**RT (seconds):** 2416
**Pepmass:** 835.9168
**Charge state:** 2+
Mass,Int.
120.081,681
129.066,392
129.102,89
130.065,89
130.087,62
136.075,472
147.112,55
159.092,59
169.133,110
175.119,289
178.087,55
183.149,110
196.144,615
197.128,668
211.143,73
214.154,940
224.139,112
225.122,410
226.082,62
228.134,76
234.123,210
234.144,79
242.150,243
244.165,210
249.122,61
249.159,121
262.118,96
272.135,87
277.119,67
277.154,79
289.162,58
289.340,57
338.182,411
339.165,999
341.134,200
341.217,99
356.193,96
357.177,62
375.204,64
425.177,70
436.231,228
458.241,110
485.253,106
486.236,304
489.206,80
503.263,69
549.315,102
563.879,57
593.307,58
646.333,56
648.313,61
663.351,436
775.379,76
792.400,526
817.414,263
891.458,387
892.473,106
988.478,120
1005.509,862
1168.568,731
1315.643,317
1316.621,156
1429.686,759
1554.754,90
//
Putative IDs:
- QINFYNVENIFNR, 99%
Molecular formula: C76H111N21O22 | Theoretical neutral mass: 1669.8213 Da | Error: -1.3 ppm | Bonds covered: 10 of 12 | Protein match: Histone-lysine N-methyltransferase, H3 lysine-79 specific (DOT1, Q04089) | Peptide ends: one end was not made by the enzyme
Explained peaks: 175.119 -> y1 +R, 289.162 -> y2 +N, 436.231 -> y3 +F, 549.315 -> y4 +I, 663.351 -> y5 +N, 792.400 -> y6 +E, 1005.509 -> y8 +NV, 1168.568 -> y9 +Y, 1315.643 -> y10 +F, 1429.686 -> y11 +N, 242.150 -> b2 +QI, 356.193 -> b3 +N, 503.263 -> b4 +F, 272.135 -> y2-NH3, 646.333 -> y5-NH3, 775.379 -> y6-NH3, 988.478 -> y8-NH3, 224.139 -> b2-H2O, 225.122 -> b2-NH3, 338.182 -> b3-H2O, 339.165 -> b3-NH3, 485.253 -> b4-H2O, 486.236 -> b4-NH3, 648.313 -> b5-H2O, 214.154 -> a2, 228.134 -> IN internal, 234.123 -> NF-CO internal, 262.118 -> NF internal, 357.177 -> ENI internal, 375.204 -> INF internal, 120.081 -> F immonium, 136.075 -> Y immonium

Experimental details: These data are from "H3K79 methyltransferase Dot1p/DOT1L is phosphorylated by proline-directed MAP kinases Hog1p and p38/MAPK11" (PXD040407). Sample: Saccharomyces cerevisiae. Experimental condition: material: purified Dot1p protein (gel band). Peptides were generated by digestion with trypsin. Data acquired on Q Exactive HF.